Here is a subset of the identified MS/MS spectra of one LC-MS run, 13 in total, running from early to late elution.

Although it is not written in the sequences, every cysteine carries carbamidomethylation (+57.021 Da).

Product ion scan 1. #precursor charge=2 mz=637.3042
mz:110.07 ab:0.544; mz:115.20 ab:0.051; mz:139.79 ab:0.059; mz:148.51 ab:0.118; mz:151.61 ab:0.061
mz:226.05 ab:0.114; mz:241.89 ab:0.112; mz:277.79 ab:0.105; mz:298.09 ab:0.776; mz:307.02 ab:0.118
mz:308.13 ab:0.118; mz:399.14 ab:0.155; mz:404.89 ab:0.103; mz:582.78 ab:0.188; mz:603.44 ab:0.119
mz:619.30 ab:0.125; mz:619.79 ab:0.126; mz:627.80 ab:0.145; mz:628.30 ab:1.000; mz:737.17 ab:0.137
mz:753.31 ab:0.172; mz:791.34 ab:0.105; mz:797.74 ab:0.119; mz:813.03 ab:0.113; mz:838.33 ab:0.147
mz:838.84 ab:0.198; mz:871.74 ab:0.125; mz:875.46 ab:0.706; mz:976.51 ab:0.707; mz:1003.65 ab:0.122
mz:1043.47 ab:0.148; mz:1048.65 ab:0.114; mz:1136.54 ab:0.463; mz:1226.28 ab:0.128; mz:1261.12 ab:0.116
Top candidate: HCTPAWTTTAK [0.90]
Molecular formula: C55H84N16O17S; Bond coverage: 4 of 10; Observed mass: 1272.594 Da
What each peak is:
628.30 → precursor-H2O++
298.09 → b2
976.51 → y9
875.46 → y8
110.07 → imm(H)
1136.54 → y10
753.31 → b6
399.14 → b3

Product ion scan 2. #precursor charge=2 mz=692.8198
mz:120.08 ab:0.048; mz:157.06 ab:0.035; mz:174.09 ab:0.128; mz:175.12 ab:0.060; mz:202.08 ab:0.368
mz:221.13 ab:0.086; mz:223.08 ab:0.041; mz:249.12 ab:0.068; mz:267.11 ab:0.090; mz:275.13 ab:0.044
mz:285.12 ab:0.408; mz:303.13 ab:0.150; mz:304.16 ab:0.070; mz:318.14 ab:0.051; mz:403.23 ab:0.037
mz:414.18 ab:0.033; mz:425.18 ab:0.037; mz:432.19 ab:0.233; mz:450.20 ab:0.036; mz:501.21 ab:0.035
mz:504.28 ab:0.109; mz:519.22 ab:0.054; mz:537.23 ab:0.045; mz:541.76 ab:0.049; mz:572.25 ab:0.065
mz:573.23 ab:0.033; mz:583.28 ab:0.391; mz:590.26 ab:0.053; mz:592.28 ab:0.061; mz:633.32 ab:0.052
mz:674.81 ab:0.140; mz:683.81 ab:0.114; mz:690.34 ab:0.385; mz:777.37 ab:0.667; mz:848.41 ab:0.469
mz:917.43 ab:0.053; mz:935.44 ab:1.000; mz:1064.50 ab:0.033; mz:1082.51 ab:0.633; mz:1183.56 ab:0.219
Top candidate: NSTFSASGETVER [0.99]
Molecular formula: C56H89N17O24; Bond coverage: 11 of 12; Observed mass: 1383.625 Da
What each peak is:
935.44 → y9
777.37 → y7
1082.51 → y10
848.41 → y8
285.12 → b3-H2O
583.28 → y11-H2O++
690.34 → y6
202.08 → b2
432.19 → b4-H2O
1183.56 → y11
303.13 → b3
174.09 → a2
683.81 → precursor-H2O++
504.28 → y4
221.13 → int(TF-CO)
304.16 → y2
249.12 → int(TF)
592.28 → y11++
175.12 → y1
519.22 → b5-H2O
917.43 → y9-H2O
590.26 → b6-H2O
633.32 → y5
541.76 → y10++
120.08 → imm(F)
537.23 → b5
275.13 → a3
403.23 → y3
450.20 → b4
1064.50 → y10-H2O

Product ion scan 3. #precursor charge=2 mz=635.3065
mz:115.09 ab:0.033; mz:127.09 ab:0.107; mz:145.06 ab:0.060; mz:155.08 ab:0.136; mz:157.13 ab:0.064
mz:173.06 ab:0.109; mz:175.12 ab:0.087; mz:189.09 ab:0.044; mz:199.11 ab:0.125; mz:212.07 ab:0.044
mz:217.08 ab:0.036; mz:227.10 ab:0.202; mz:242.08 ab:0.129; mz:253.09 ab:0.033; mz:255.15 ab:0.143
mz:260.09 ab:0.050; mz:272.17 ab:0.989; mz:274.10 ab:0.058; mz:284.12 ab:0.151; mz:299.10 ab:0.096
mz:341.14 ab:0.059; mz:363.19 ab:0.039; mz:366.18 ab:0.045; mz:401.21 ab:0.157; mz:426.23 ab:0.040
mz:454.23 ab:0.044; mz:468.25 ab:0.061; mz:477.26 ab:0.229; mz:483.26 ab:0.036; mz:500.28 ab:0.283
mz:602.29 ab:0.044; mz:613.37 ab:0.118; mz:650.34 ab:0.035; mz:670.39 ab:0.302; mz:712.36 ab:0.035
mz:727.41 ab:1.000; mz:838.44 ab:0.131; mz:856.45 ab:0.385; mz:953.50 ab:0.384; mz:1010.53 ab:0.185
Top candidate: DGSGPEGGIVEPR [0.99]
Molecular formula: C52H84N16O21; Bond coverage: 11 of 12; Observed mass: 1268.598 Da
What each peak is:
727.41 → y7
272.17 → y2
856.45 → y8
953.50 → y9
670.39 → y6
500.28 → y4
477.26 → y9++
227.10 → int(PE)
1010.53 → y10
401.21 → y3
284.12 → int(GPE)
255.15 → y2-NH3
155.08 → int(GP)
838.44 → y8-H2O
242.08 → b3-H2O
199.11 → int(PE-CO)
613.37 → y5
173.06 → b2
127.09 → int(GP-CO)
299.10 → b4-H2O
175.12 → y1
468.25 → y9-H2O++
145.06 → a2
341.14 → int(GPEG)
260.09 → b3
454.23 → int(PEGGI)
483.26 → y4-NH3

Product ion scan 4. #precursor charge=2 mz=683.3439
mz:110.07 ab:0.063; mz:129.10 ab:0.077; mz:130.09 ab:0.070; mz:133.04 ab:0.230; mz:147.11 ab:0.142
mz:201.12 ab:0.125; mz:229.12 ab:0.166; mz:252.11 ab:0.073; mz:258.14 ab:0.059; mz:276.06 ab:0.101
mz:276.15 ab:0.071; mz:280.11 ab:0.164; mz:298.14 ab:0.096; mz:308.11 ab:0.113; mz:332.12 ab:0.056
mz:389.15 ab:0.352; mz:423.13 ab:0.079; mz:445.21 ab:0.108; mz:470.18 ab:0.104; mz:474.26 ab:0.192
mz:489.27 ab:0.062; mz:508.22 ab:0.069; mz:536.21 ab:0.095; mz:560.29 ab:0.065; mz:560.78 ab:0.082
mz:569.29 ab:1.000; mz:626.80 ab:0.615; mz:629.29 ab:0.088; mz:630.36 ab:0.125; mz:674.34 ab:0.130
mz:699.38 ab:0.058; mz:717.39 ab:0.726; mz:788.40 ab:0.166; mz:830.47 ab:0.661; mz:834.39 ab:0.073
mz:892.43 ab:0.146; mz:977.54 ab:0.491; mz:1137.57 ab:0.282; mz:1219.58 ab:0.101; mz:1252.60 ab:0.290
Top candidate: IDCFISRPTEK [0.99]
Molecular formula: C59H96N16O19S; Bond coverage: 9 of 10; Observed mass: 1364.673 Da
What each peak is:
569.29 → y9++
717.39 → y6
830.47 → y7
626.80 → y10++
977.54 → y8
389.15 → b3
1252.60 → y10
1137.57 → y9
133.04 → imm(C(cam))
474.26 → y4
229.12 → b2
280.11 → int(CF-CO)
892.43 → b7
147.11 → y1
674.34 → precursor-H2O++
630.36 → y5
201.12 → a2
308.11 → int(CF)
276.06 → int(DC)
1219.58 → b10
536.21 → b4
560.78 → y9-NH3++
423.13 → int(DCF)
129.10 → y1-H2O
276.15 → y2
130.09 → y1-NH3
508.22 → a4
560.29 → y9-H2O++
489.27 → y8++
258.14 → y2-H2O
699.38 → y6-H2O

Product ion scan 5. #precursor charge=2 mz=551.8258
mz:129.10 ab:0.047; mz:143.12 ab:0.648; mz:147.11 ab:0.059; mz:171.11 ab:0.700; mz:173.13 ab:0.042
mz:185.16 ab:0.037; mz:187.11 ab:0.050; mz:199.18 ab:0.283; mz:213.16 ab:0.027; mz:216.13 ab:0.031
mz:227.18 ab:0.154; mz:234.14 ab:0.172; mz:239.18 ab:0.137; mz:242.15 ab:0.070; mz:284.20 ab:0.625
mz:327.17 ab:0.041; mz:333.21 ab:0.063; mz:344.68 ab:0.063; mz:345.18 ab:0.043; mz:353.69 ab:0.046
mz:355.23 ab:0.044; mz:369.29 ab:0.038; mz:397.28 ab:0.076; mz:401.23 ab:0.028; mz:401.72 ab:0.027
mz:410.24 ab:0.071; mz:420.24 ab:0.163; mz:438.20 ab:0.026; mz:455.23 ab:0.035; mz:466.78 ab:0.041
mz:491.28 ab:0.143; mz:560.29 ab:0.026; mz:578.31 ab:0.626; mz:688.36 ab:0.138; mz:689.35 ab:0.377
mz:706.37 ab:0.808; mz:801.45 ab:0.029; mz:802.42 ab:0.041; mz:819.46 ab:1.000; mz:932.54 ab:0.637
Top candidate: AVILQSASVSK [0.99]
Molecular formula: C48H87N13O16; Bond coverage: 9 of 10; Observed mass: 1101.637 Da
What each peak is:
819.46 → y8
706.37 → y7
171.11 → b2
143.12 → a2
932.54 → y9
578.31 → y6
284.20 → b3
689.35 → y7-NH3
199.18 → int(IL-CO)
234.14 → y2
420.24 → y4
227.18 → int(IL)
491.28 → y5
688.36 → y7-H2O
397.28 → b4
410.24 → y8++
242.15 → int(LQ)
344.68 → y7-H2O++
333.21 → y3
147.11 → y1
187.11 → int(SV)
129.10 → y1-H2O
353.69 → y7++
355.23 → int(ILQ)
345.18 → y7-NH3++
802.42 → y8-NH3
466.78 → y9++
369.29 → a4
185.16 → int(VI-CO)
216.13 → y2-H2O
801.45 → y8-H2O
401.23 → y8-H2O++
401.72 → y8-NH3++
213.16 → int(VI)

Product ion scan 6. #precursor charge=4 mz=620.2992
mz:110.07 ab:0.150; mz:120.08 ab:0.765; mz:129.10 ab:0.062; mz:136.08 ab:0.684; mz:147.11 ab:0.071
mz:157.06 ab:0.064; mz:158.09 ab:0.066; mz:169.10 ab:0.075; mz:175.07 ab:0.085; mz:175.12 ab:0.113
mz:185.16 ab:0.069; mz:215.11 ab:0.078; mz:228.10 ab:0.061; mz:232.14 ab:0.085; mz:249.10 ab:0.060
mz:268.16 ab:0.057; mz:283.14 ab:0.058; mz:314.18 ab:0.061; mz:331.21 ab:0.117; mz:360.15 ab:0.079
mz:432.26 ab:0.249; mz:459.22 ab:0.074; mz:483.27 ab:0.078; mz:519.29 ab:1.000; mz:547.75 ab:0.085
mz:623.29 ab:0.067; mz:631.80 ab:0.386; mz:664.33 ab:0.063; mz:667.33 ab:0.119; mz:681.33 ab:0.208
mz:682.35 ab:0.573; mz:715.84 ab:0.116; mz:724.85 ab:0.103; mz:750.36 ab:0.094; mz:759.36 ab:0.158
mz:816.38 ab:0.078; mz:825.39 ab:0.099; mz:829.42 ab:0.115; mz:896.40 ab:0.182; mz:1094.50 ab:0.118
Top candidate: SSANVYHHPTPAVSSNFYSTVGR [0.99]
Molecular formula: C109H160N32O35; Bond coverage: 15 of 22; Observed mass: 2477.168 Da
What each peak is:
519.29 → y5
120.08 → imm(F)
136.08 → imm(Y)
682.35 → y6
631.80 → b12++
432.26 → y4
681.33 → b13++
896.40 → b8
110.07 → imm(H)
1094.50 → b10
331.21 → y3
715.84 → b14-H2O++
829.42 → y7
175.12 → y1
724.85 → b14++
825.39 → b16++
232.14 → y2
547.75 → b10++
175.07 → b2
360.15 → b4
215.11 → y2-NH3
816.38 → b16-H2O++
169.10 → int(PA)
459.22 → b5
158.09 → y1-NH3
157.06 → b2-H2O
664.33 → y6-H2O
228.10 → b3-H2O
314.18 → y3-NH3
268.16 → int(PAV)

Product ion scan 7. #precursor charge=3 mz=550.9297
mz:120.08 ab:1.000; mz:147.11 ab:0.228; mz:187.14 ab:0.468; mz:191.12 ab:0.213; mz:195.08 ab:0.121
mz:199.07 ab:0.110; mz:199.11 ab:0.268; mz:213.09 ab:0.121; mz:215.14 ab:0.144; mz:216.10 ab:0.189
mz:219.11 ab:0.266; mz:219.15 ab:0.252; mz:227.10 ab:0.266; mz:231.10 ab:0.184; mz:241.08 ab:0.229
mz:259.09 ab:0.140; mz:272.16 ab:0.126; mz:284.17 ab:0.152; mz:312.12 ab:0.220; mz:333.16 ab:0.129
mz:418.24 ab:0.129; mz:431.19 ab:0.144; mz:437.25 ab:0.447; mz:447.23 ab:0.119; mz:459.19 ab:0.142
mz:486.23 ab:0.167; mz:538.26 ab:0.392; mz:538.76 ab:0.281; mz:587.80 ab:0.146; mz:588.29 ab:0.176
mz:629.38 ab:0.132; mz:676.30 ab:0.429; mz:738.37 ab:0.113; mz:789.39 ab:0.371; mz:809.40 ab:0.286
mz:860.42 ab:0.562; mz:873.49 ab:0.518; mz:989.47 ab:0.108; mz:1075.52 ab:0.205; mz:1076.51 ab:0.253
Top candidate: EEAFVSQALNDYHK [0.99]
Molecular formula: C73H107N19O25; Bond coverage: 9 of 13; Observed mass: 1649.767 Da
What each peak is:
120.08 → imm(F)
860.42 → y7
676.30 → y5
538.26 → y9++
789.39 → y6
219.11 → int(AF)
241.08 → b2-H2O
147.11 → y1
312.12 → b3-H2O
191.12 → int(AF-CO)
1075.52 → y9
216.10 → int(SQ)
231.10 → a2
486.23 → y8-NH3++
284.17 → y2
587.80 → y10++
459.19 → b4-H2O
259.09 → b2
447.23 → y3

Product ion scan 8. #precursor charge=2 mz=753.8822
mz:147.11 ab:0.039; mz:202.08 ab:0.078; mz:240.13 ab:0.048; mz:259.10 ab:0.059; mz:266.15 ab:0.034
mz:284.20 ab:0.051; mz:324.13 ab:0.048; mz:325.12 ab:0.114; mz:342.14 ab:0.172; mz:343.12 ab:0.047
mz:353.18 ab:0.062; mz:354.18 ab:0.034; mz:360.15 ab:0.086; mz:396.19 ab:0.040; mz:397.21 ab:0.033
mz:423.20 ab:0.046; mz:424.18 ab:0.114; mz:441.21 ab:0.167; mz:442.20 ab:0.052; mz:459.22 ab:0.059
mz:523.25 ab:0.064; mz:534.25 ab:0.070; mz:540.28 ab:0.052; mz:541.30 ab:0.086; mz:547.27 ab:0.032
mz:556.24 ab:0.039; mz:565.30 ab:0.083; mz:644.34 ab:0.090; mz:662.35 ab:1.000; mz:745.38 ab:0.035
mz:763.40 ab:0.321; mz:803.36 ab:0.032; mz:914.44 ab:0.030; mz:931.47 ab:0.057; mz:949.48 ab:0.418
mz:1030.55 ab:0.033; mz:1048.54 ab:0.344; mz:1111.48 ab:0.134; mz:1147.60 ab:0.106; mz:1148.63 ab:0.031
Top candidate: SNGTVVWTPPASYK [0.99]
Molecular formula: C69H103N17O21; Bond coverage: 10 of 13; Observed mass: 1505.750 Da
What each peak is:
662.35 → y6
949.48 → y8
1048.54 → y9
763.40 → y7
342.14 → b4-H2O
441.21 → b5-H2O
1147.60 → y10
644.34 → y6-H2O
360.15 → b4
565.30 → y5
202.08 → b2
353.18 → int(PPAS)
259.10 → b3
459.22 → b5
931.47 → y8-H2O
540.28 → b6-H2O
442.20 → b5-NH3
343.12 → b4-NH3
147.11 → y1
266.15 → int(PPA)
397.21 → y3

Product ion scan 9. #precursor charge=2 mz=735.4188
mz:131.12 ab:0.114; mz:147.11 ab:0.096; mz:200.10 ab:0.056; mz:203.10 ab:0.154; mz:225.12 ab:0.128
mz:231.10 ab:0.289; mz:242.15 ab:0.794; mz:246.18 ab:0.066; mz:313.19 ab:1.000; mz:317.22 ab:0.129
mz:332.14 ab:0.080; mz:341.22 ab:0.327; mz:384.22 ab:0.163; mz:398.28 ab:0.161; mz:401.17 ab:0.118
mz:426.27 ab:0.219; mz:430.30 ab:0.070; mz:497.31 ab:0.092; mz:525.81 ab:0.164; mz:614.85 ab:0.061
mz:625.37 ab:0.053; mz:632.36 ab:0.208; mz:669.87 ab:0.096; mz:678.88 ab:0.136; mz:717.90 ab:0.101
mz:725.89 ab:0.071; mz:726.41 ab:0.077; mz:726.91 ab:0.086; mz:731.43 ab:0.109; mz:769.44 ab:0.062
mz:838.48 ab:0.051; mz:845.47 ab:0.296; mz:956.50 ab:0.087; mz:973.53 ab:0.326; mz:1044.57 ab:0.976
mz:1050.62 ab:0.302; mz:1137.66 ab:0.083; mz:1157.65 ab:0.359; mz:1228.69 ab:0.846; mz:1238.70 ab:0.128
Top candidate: IQAIAQNVSDIAVK [0.99]
Molecular formula: C64H112N18O21; Bond coverage: 12 of 13; Observed mass: 1468.823 Da
What each peak is:
313.19 → b3
1044.57 → y10
1228.69 → y12
242.15 → b2
1157.65 → y11
973.53 → y9
845.47 → y8
426.27 → b4
632.36 → y6
384.22 → int(QAIA)
398.28 → a4
678.88 → y13++
317.22 → y3
225.12 → b2-NH3
731.43 → y7
147.11 → y1
669.87 → y13-H2O++
497.31 → b5
956.50 → y9-NH3
726.91 → precursor-NH3++
726.41 → precursor-H2O++
430.30 → y4
246.18 → y2
614.85 → y12++
200.10 → int(QA)
625.37 → b6
838.48 → b8

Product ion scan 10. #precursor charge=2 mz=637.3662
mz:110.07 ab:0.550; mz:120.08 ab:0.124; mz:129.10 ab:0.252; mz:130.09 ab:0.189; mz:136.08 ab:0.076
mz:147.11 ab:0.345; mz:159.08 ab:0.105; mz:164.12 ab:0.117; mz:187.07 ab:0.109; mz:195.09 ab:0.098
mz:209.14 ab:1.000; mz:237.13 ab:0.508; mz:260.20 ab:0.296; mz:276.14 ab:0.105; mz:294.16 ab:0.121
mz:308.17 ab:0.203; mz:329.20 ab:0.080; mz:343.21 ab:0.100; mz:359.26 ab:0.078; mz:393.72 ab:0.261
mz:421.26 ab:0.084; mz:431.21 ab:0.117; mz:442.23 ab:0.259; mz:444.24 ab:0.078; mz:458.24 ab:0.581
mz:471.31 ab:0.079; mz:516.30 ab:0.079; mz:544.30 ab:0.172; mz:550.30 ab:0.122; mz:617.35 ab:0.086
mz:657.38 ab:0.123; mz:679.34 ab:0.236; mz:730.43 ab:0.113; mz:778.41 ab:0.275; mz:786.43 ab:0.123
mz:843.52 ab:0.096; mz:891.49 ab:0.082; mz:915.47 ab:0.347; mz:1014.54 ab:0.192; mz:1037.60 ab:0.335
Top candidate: HVGHLLEEVLK [0.99]
Molecular formula: C58H96N16O16; Bond coverage: 9 of 10; Observed mass: 1272.718 Da
What each peak is:
209.14 → a2
458.24 → b8++
110.07 → imm(H)
237.13 → b2
915.47 → b8
147.11 → y1
1037.60 → y9
260.20 → y2
393.72 → b7++
129.10 → y1-H2O
308.17 → int(GHL)
1014.54 → b9
130.09 → y1-NH3
544.30 → b5
657.38 → b6
786.43 → b7
294.16 → b3
431.21 → b4
730.43 → y6
276.14 → b3-H2O
195.09 → int(GH)
843.52 → y7
617.35 → y5
421.26 → int(GHLL)
329.20 → b6++
516.30 → a5
359.26 → y3

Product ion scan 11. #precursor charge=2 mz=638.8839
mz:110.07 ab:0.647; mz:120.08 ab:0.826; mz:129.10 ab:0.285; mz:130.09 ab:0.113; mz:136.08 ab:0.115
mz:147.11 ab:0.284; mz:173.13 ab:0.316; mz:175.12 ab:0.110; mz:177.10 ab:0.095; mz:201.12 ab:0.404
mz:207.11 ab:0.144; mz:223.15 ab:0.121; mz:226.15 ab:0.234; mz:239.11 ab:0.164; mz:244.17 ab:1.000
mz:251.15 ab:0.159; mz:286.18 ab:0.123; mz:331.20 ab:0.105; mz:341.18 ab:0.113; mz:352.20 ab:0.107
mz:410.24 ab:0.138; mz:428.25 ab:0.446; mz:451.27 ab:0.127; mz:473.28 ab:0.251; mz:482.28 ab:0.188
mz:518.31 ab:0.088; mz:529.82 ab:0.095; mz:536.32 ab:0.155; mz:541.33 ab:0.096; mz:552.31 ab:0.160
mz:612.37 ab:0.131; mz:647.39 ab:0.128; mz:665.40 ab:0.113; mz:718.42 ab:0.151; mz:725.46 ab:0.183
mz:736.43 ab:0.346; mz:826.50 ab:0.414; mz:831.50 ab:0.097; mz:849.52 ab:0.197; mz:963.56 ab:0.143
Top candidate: SLLHTLALPSPK [0.99]
Molecular formula: C59H101N15O16; Bond coverage: 10 of 11; Observed mass: 1275.753 Da
What each peak is:
244.17 → y2
110.07 → imm(H)
428.25 → y4
826.50 → y8
201.12 → b2
736.43 → b7
173.13 → a2
129.10 → y1-H2O
147.11 → y1
473.28 → y9-H2O++
226.15 → y2-H2O
849.52 → b8
482.28 → y9++
725.46 → y7
239.11 → int(HT)
552.31 → b5
251.15 → int(LH)
718.42 → b7-H2O
963.56 → y9
410.24 → y4-H2O
612.37 → y6
647.39 → b6-H2O
451.27 → b4
286.18 → int(TLA)
223.15 → int(LH-CO)
130.09 → y1-NH3
665.40 → b6
352.20 → int(LHT)
331.20 → y3
831.50 → b8-H2O
541.33 → y5
529.82 → y10-H2O++

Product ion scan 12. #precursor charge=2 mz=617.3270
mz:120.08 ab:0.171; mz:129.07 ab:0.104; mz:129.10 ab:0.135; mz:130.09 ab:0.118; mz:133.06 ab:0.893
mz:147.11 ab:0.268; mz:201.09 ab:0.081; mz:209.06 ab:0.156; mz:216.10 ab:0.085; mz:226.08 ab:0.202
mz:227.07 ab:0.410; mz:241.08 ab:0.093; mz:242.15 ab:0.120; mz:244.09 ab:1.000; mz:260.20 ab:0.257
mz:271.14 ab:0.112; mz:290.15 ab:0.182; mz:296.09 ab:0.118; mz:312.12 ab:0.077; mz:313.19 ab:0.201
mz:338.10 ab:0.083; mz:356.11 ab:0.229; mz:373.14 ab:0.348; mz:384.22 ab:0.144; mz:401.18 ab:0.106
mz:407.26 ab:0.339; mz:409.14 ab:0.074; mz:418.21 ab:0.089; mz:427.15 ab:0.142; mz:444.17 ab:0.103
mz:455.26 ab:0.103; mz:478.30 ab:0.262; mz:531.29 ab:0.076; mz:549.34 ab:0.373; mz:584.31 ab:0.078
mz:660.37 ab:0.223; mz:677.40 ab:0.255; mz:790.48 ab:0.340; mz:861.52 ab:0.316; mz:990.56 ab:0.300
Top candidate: DQEALQAAFLK [0.99]
Molecular formula: C55H88N14O18; Bond coverage: 9 of 10; Observed mass: 1232.639 Da
What each peak is:
244.09 → b2
227.07 → b2-NH3
549.34 → y5
373.14 → b3
790.48 → y7
407.26 → y3
861.52 → y8
990.56 → y9
147.11 → y1
478.30 → y4
260.20 → y2
677.40 → y6
356.11 → b3-NH3
660.37 → y6-NH3
226.08 → b2-H2O
313.19 → int(ALQ)
290.15 → int(AAF)
120.08 → imm(F)
384.22 → int(ALQA)
427.15 → b4-NH3
129.10 → y1-H2O
242.15 → int(LQ)
130.09 → y1-NH3
271.14 → int(QAA)
444.17 → b4
418.21 → int(QAAF)
216.10 → a2
201.09 → int(EA)

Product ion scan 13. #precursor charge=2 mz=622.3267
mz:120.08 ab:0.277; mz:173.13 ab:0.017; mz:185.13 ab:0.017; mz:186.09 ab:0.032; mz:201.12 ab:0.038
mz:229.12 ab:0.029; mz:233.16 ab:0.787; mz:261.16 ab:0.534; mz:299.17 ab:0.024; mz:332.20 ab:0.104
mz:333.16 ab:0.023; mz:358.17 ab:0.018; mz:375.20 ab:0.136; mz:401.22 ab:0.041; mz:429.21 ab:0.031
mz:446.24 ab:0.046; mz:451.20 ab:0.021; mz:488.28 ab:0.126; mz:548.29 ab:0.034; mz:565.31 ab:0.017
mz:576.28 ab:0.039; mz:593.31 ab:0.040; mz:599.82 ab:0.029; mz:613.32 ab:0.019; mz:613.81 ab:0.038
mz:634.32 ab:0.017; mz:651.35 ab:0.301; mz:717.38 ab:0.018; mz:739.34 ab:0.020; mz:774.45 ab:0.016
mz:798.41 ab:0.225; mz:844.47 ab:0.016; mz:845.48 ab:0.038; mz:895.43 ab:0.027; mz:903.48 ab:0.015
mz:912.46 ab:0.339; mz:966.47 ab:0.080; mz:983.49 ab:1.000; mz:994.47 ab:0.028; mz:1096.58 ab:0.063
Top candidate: FLANFYINGGK [0.99]
Molecular formula: C60H86N14O15; Bond coverage: 8 of 10; Observed mass: 1242.639 Da
What each peak is:
983.49 → b8
233.16 → a2
261.16 → b2
912.46 → y8
651.35 → y6
120.08 → imm(F)
798.41 → y7
375.20 → y4
488.28 → y5
332.20 → b3
966.47 → b8-NH3
1096.58 → y10
446.24 → b4
593.31 → b5
576.28 → b5-NH3
613.81 → precursor-NH3++
186.09 → int(AN)
429.21 → b4-NH3
895.43 → y8-NH3
299.17 → int(LAN)
333.16 → int(ANF)
739.34 → b6-NH3
613.32 → precursor-H2O++
358.17 → y4-NH3
185.13 → int(LA)
634.32 → y6-NH3
565.31 → a5

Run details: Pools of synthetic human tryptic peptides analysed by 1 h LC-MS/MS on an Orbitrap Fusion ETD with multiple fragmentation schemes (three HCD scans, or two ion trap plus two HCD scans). Fragmentation type: HCD. These are synthetic peptides, not a digest.